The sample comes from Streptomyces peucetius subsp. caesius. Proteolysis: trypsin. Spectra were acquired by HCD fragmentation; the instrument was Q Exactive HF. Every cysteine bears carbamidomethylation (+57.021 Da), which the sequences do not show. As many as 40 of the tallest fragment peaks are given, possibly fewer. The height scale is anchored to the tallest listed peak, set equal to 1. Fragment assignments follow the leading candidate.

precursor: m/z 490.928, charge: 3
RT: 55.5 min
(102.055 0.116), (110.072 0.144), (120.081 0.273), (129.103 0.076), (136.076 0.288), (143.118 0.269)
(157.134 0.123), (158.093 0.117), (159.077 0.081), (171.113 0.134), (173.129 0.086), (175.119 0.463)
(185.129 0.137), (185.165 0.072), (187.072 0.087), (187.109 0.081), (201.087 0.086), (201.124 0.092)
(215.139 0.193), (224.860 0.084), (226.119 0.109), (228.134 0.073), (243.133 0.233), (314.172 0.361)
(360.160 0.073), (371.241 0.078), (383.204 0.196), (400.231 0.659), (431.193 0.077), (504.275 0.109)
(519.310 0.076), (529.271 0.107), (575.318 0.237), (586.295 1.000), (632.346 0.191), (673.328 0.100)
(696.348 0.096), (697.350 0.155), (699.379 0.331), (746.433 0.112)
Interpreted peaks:
y1	175.119
y3	400.231
y4	529.271
y5	586.295
y6	699.379
b2	243.133
b3	314.172
b6	673.328
y1-NH3	158.093
y3-NH3	383.204
a2	215.139
int(LG-CO)	143.118
int(AL-CO)	157.134
int(GE-CO)	159.077
int(LG)	171.113
int(AL)	185.129
int(GE)	187.072
int(EA)	201.087
int(PQ)	226.119
int(LMD)	360.160
int(ALMD)	431.193
imm(E)	102.055
Suggested sequence: IEALMDVLGEPQR
P(correct): 99%
Modified residues: none; Elemental formula: C63H107N17O21S; Theoretical neutral mass: 1469.7548 Da; Bond coverage: 8 of 12; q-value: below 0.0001; Species: Streptomyces peucetius; Measured neutral mass: 1469.762 Da; Residues the ladder does not order: I1-E2, L4-D6, P11-Q12